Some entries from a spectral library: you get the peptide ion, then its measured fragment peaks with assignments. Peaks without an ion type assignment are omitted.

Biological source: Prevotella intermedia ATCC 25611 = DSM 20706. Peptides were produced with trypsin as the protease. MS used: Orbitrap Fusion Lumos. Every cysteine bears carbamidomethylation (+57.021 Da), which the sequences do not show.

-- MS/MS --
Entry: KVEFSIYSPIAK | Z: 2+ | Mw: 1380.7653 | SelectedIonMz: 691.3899
101.107/6.9 (a1)
120.080/27.0 (Imm-F)
129.102/100.0 (y1-H2O)
130.086/7.9 (y1-NH3)
136.076/10.3 (Imm-Y)
147.113/21.7 (y1)
201.123/7.8 (y2-NH3)
211.143/7.9 (b2-NH3)
218.150/34.1 (y2)
228.170/7.9 (b2)
339.203/7.2 (b3-H2O)
357.214/12.0 (b3)
428.287/39.2 (y4)
468.746/7.2 (b8-H2O(2+))
515.319/24.0 (y5)
678.382/25.3 (y6)
682.875/7.2 (p-NH3(2+))
687.369/14.7 (b6-NH3)
704.399/7.1 (b6)
791.466/12.5 (y7)
878.497/34.8 (y8)
936.482/11.1 (b8-H2O)
954.491/17.8 (b8)
1025.566/29.7 (y9)
1154.607/65.8 (y10)
1164.628/11.1 (b10)
1235.661/7.5 (b11)
1253.678/31.3 (y11)
Certainty: 99%